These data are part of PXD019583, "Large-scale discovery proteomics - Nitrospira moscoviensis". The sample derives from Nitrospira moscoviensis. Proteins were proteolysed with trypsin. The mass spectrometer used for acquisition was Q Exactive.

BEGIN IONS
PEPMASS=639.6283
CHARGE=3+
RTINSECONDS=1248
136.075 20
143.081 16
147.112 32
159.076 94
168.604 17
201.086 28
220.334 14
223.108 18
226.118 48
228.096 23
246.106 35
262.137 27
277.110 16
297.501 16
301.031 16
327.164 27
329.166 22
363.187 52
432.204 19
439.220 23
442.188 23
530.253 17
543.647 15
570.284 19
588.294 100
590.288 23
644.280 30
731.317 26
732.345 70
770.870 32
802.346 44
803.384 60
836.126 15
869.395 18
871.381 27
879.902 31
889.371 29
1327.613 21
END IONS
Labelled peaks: {"147.112": "y1", "159.076": "b2", "226.118": "PQ internal", "228.096": "b3-H2O", "246.106": "b3", "262.137": "y2", "327.164": "PQT internal", "329.166": "y6-H2O 2+", "363.187": "y3", "442.188": "PQTD internal", "570.284": "y5-H2O", "588.294": "y5", "732.345": "y7", "770.870": "y15 2+", "802.346": "b8", "803.384": "y8", "879.902": "y17 2+", "889.371": "b9", "1327.613": "y13"}
Assignment: SASMGRPDSPQAGSPQTDK
Estimated probability: 99%
Other possibilities: -
Calculated mass: 1915.8694 Da
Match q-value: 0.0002
Protein match: Putative Undecaprenyl-diphosphatase (NITMOv2_3445, A0A0K2GGU7)